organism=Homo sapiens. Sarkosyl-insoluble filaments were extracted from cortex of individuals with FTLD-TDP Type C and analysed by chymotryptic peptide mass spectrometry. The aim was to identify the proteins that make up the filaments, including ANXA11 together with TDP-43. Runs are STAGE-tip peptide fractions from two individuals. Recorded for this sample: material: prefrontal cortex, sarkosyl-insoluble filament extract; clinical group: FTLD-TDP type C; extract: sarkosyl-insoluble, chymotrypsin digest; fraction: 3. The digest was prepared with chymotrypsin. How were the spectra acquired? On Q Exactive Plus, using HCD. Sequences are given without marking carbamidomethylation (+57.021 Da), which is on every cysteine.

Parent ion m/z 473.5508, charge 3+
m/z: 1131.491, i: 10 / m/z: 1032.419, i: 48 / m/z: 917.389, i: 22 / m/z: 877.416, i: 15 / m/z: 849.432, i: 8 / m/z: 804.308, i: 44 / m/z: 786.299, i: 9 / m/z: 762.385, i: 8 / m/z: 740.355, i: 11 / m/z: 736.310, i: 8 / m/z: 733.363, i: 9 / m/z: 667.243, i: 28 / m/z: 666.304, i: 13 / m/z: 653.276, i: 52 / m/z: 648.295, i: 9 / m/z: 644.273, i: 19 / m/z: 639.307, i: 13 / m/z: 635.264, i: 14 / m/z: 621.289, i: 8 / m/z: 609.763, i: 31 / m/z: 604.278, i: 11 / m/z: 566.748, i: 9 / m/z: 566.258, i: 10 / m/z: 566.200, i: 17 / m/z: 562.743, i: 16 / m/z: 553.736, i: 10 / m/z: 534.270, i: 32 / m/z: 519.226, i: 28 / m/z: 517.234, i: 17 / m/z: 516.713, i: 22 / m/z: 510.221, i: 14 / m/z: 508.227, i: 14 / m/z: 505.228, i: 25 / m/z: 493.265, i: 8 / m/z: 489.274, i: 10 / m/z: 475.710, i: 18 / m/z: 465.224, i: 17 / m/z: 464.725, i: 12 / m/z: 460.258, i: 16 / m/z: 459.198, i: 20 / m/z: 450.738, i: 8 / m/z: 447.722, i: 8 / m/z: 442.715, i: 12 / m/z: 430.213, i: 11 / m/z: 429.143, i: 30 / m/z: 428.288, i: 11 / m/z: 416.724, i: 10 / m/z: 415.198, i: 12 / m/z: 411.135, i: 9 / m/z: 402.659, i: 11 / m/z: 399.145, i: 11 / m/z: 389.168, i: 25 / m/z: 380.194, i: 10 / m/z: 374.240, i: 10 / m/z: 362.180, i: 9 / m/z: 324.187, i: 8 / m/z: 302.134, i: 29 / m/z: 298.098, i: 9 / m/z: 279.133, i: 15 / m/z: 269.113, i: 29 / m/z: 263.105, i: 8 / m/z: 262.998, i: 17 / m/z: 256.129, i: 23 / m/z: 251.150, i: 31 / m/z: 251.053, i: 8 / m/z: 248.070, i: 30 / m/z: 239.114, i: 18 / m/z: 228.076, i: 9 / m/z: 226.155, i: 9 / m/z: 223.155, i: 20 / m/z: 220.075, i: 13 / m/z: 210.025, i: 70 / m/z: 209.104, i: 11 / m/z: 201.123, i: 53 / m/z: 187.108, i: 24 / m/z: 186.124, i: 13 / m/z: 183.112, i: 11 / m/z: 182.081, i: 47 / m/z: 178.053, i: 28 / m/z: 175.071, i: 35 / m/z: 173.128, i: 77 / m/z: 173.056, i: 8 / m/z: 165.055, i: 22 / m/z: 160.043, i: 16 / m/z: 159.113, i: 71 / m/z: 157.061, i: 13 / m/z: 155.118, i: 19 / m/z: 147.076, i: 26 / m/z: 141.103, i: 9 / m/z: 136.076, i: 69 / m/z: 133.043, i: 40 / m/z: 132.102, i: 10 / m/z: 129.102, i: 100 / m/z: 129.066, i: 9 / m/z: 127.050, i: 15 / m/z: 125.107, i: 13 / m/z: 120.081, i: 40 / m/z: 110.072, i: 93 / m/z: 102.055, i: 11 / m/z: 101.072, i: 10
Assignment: LSSVDLHTHCSY
Probability: 99%
Other contenders: none in contention
Modified residues: only the fixed ones
Formula: C60H91N17O21S
Calculated monoisotopic mass: 1417.6296 Da
Share of listed intensity explained: 40%
Bonds covered: 11 of 11
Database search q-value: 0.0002
Ion assignments:
ion	m/z
imm. H	110.072
imm. C(cam)	133.043
imm. Y	136.076
a2	173.128
y1	182.081
b2-H2O	183.112
b2	201.123
y2	269.113
int SVD	302.134
int SSVD	389.168
int THC	399.145
y6^2	402.659
y3-H2O	411.135
y3	429.143
y7^2	459.198
y8^2	516.713
y4	566.200
y10^2	609.763
y11-H2O^2	644.273
y11^2	653.276
y5	667.243
y6-H2O	786.299
y6	804.308
y7	917.389
y8	1032.419
y9	1131.491